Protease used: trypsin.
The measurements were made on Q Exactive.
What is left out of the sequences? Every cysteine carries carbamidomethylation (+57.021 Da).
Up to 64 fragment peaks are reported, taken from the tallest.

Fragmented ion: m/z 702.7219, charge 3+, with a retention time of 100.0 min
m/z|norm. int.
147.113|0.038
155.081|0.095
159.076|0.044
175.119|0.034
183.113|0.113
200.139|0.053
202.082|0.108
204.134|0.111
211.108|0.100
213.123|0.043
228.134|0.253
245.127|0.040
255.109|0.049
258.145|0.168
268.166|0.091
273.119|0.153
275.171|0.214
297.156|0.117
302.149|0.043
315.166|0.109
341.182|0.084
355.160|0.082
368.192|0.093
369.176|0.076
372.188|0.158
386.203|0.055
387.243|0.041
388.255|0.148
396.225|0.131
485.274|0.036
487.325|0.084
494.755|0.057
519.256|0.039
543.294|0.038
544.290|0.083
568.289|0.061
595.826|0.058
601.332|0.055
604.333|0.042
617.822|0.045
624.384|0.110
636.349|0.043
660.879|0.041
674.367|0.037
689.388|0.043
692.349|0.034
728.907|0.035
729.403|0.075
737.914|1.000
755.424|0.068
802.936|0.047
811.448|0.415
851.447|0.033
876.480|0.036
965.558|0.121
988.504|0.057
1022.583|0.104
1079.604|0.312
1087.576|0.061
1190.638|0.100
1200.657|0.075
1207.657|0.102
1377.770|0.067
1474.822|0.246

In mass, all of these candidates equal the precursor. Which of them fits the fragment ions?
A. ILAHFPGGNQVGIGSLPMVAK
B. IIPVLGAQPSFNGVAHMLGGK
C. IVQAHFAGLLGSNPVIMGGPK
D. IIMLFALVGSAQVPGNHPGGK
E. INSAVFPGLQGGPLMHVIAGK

INSAVFPGLQGGPLMHVIAGK, labeled E. Tally of matched b and y ions: 1 for A, 2 for B, 2 for C, 2 for D and 22 for E.

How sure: 99%
Annotated peaks: 147.113 is y(1), 155.081 is internal PG, 159.076 is internal SA, 200.139 is a(2), 202.082 is internal NS, 204.134 is y(2), 211.108 is b(2)-17, 228.134 is b(2), 245.127 is internal FP, 255.109 is internal NSA-18, 258.145 is y(3)-17, 268.166 is internal PGL, 273.119 is internal NSA, 275.171 is y(3), 297.156 is b(3)-18, 302.149 is internal FPG, 315.166 is b(3), 368.192 is b(4)-18, 369.176 is b(4)-17, 372.188 is internal NSAV, 386.203 is b(4), 388.255 is y(4), 396.225 is internal PGLQ, 485.274 is b(5), 487.325 is y(5), 595.826 is y(12)-17^2, 604.333 is y(12)^2, 624.384 is y(6), 660.879 is y(13)^2, 689.388 is y(14)^2, 737.914 is y(15)^2, 755.424 is y(7), 802.936 is y(16)-17^2, 811.448 is y(16)^2, 851.447 is b(17)-17^2, 965.558 is y(9), 1022.583 is y(10), 1079.604 is y(11), 1190.638 is y(12)-17, 1207.657 is y(12), 1377.770 is y(14), 1474.822 is y(15)